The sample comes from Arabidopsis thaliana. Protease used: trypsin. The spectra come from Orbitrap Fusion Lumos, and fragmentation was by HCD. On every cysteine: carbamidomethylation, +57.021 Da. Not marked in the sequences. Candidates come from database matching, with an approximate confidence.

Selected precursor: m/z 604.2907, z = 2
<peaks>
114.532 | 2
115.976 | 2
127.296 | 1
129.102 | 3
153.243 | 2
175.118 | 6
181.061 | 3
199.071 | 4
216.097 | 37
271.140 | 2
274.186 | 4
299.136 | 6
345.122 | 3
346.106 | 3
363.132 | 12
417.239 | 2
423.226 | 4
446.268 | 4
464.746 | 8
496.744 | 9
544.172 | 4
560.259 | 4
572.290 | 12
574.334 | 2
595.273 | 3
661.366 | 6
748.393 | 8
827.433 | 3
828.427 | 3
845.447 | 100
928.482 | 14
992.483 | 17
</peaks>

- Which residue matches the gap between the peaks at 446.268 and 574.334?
  Peak-to-peak difference 128.066; matches glutamine (Q), residue mass 128.059.

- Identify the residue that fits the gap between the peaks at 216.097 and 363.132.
  The distance between the peaks is 147.035, which fits the residue mass of methionine (M) with oxidation, 147.035.

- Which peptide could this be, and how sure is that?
  1. SQM[+15.9949]PSSQGTLR, very strong, 99%

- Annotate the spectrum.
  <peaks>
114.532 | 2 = n/a
115.976 | 2 = n/a
127.296 | 1 = n/a
129.102 | 3 = n/a
153.243 | 2 = n/a
175.118 | 6 = y1
181.061 | 3 = n/a
199.071 | 4 = b2-NH3
216.097 | 37 = b2
271.140 | 2 = n/a
274.186 | 4 = n/a
299.136 | 6 = b3-CH4SO
345.122 | 3 = b3-H2O
346.106 | 3 = b3-NH3
363.132 | 12 = b3
417.239 | 2 = n/a
423.226 | 4 = y8++
446.268 | 4 = y4
464.746 | 8 = y9-CH4SO++
496.744 | 9 = y9++
544.172 | 4 = n/a
560.259 | 4 = n/a
572.290 | 12 = precursor-CH4SO++
574.334 | 2 = y5
595.273 | 3 = n/a
661.366 | 6 = y6
748.393 | 8 = y7
827.433 | 3 = y8-H2O
828.427 | 3 = y8-NH3
845.447 | 100 = y8
928.482 | 14 = y9-CH4SO
992.483 | 17 = y9
</peaks>

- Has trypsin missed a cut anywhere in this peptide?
  No missed sites.

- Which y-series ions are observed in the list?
  y1, y4, y5, y6, y7, y8 and y9.

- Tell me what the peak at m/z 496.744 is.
  What appears at m/z 496.744 is y9++, namely the last 9 residues (MPSSQGTLR), charge 2+.